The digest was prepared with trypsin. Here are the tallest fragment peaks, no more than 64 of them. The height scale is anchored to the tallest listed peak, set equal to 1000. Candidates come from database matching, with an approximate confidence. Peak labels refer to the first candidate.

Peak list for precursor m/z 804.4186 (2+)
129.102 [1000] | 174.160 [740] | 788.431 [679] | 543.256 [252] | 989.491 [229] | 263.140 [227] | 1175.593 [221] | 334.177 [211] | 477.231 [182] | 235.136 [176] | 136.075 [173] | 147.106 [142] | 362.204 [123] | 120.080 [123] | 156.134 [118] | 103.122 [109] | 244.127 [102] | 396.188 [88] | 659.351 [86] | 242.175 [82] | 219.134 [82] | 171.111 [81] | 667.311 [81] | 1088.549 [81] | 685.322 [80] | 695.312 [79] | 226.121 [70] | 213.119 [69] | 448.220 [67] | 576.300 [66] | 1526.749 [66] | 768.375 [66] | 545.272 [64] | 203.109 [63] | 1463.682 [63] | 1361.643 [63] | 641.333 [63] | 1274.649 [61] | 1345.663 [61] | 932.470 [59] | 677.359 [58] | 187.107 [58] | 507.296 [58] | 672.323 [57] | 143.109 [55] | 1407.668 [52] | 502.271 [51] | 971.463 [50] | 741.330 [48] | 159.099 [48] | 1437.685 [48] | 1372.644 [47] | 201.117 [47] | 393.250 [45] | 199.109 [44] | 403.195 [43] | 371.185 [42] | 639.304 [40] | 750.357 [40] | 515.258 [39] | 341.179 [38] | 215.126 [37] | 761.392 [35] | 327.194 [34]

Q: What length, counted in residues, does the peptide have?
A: A total of 16 residues.

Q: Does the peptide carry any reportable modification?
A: Yes, namely deamidation on N12.

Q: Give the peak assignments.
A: 362.204 = y4, 477.231 = y5, 576.300 = y6, 932.470 = y9, 989.491 = y10, 1175.593 = y12, 263.140 = b2, 334.177 = b3, 129.102 = y1-18, 502.271 = b5-18, 136.075 = immonium Y

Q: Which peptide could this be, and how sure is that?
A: {"VYAVSVGNELVN[Deamidated]SGAK": "secure"}